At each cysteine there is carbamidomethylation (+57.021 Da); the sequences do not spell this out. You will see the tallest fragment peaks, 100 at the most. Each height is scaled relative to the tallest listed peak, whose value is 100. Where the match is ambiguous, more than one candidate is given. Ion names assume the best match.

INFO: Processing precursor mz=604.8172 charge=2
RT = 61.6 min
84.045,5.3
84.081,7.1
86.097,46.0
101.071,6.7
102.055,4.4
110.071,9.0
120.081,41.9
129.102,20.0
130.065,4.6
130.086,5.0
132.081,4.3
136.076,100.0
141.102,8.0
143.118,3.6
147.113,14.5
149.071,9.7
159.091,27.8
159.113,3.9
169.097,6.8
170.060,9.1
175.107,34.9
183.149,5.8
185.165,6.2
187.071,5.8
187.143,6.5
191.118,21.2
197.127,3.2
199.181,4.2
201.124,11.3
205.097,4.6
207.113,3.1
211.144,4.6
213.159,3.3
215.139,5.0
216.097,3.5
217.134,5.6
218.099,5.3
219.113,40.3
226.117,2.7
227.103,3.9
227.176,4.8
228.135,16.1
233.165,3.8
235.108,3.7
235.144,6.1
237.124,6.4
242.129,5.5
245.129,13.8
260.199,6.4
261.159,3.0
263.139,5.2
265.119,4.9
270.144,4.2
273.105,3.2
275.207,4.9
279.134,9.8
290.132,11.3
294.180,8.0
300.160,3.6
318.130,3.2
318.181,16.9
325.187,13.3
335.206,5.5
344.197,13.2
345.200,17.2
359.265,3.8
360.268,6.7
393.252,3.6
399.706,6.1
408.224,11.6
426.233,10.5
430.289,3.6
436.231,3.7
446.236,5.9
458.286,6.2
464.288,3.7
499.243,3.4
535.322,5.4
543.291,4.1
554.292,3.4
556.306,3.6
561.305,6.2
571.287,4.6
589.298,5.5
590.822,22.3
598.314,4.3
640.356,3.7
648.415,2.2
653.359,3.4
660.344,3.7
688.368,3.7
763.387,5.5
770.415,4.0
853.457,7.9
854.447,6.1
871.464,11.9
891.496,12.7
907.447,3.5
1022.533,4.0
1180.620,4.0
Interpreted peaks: 147.113 y1 | 294.180 y2 | 393.252 y3 | 464.288 y4 | 535.322 y5 | 648.415 y6 | 891.496 y8 | 1022.533 y9 | 318.130 b2 | 129.102 y1-H2O | 130.086 y1-NH3 | 290.132 a2 | 318.181 AVF internal | 84.045 immonium E-H2O | 84.081 immonium K-NH3 | 86.097 immonium L/I | 102.055 immonium E | 120.081 immonium F | 159.091 immonium W
Best candidate: WMNEIAAVFK [high, 90%]
Matched intensity: 26%

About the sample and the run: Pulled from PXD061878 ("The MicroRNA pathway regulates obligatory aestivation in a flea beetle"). Sample source (organism): Psylliodes chrysocephalus. Enzyme used for proteolysis: trypsin. Data were collected with HCD fragmentation on Q Exactive.